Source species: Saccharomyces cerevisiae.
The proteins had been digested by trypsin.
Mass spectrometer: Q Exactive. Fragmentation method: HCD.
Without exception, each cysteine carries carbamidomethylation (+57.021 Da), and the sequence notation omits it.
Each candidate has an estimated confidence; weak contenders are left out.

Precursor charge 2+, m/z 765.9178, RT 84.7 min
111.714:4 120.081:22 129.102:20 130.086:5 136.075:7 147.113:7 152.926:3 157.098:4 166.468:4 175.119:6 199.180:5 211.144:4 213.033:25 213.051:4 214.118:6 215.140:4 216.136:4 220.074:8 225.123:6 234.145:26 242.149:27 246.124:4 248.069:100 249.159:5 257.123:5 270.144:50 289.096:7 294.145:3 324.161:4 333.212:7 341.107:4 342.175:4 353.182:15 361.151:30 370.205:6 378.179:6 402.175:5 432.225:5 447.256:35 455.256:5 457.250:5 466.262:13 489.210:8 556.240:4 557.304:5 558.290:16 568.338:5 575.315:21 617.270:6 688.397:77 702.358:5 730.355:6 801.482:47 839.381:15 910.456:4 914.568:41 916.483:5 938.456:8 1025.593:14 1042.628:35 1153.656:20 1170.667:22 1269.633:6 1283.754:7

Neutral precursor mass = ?
Take the m/z, subtract 1.00728, multiply what remains by 2, and you get 1529.821 Da.

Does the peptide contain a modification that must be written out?
No modifications to list.

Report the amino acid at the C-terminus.
K, that is, lysine.

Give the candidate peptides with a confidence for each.
SCLQQLILQNVSK (very high)

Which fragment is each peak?
248.069,b2
688.397,y6
801.482,y7
914.568,y8
447.256,y4
1042.628,y9
361.151,b3
242.149,int. LQ
234.145,y2
1170.667,y10
575.315,y5
1153.656,y10-NH3
129.102,y1-H2O
558.290,y5-NH3
1025.593,y9-NH3
220.074,a2
489.210,b4
147.113,y1
333.212,y3
1283.754,y11
617.270,b5
370.205,int. LQQ
214.118,int. NV
730.355,b6
702.358,a6
557.304,y5-H2O
257.123,int. QQ
130.086,y1-NH3
342.175,int. QNV
216.136,y2-H2O

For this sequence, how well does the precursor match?
Error in ppm: -1.6 (calculated m/z 765.9191).

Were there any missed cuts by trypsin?
The peptide contains none.